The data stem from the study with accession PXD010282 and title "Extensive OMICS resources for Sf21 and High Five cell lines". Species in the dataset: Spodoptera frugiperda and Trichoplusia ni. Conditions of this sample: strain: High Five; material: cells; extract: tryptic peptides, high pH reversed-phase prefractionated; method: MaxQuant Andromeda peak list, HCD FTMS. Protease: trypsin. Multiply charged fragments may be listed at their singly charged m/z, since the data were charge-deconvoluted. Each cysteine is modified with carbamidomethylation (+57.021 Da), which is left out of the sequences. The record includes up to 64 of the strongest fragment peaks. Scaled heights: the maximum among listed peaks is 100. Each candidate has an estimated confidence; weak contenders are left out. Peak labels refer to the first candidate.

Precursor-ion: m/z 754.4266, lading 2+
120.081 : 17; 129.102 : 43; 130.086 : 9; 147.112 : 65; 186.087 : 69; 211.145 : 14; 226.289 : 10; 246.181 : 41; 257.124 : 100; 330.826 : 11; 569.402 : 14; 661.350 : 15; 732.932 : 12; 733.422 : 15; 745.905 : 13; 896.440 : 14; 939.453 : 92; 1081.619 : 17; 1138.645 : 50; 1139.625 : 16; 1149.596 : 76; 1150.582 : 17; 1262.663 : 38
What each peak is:
m/z 147.112: y1+ +K
m/z 246.181: y2+ +V
m/z 569.402: y5+ +PLL
m/z 1081.619: y9+
m/z 1138.645: y10+ +G
m/z 186.087: b2+ +(carb)-AA
m/z 257.124: b3+ +A
m/z 661.350: b7+
m/z 939.453: b9+ +MF
m/z 1149.596: b11+ +PL
m/z 1262.663: b12+ +L
m/z 129.102: y1-H2O+
m/z 130.086: y1-NH3+
m/z 745.905: precursor-NH3++
m/z 211.145: internal-PL
m/z 120.081: immonium F
First choice: (carb)-AAALGPHMFPLLVK - 75%; or something else - 25%